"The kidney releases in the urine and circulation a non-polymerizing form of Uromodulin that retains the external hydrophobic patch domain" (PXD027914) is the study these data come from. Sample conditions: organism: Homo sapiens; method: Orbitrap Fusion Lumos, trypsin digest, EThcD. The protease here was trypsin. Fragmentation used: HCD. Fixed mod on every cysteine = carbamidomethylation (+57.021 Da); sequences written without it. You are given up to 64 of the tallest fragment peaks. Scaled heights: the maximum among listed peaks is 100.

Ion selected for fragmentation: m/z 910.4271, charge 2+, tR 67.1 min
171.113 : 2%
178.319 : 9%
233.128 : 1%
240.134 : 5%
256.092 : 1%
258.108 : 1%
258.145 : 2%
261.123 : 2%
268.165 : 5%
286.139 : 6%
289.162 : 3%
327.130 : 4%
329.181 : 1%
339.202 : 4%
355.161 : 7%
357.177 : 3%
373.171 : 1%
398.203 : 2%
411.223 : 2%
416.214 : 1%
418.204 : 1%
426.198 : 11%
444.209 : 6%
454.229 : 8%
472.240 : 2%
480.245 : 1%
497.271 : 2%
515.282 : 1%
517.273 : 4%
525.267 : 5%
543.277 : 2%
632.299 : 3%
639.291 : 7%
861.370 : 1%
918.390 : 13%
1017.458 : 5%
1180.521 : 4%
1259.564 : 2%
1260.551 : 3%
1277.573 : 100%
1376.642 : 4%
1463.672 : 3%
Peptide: VADASVPYVGNDDVEGGR
Reliability: very high
Competing matches: none close
PTMs: none; Elemental formula: C76H118N22O30; Theoretical neutral mass: 1818.8384 Da; Mass error: +0.7 ppm; Intensity explained: 80%; Bonds covered: 13 of 17; Neutral mass: 1818.840 Da; Residues the ladder does not order: V1-A2, N11-D12, G16-R18
Peak annotations:
171.11,b2
233.13,int PY-CO
258.11,int ADA
258.15,a3
261.12,int PY
286.14,b3
289.16,y3
329.18,a4
357.18,b4
373.17,int DASV
416.21,a5
418.20,y4
426.20,b5-H2O
444.21,b5
515.28,a6
517.27,y5
525.27,b6-H2O
543.28,b6
632.30,y6
639.29,y12++
861.37,y8
918.39,y9
1017.46,y10
1180.52,y11
1259.56,y12-H2O
1260.55,y12-NH3
1277.57,y12
1376.64,y13
1463.67,y14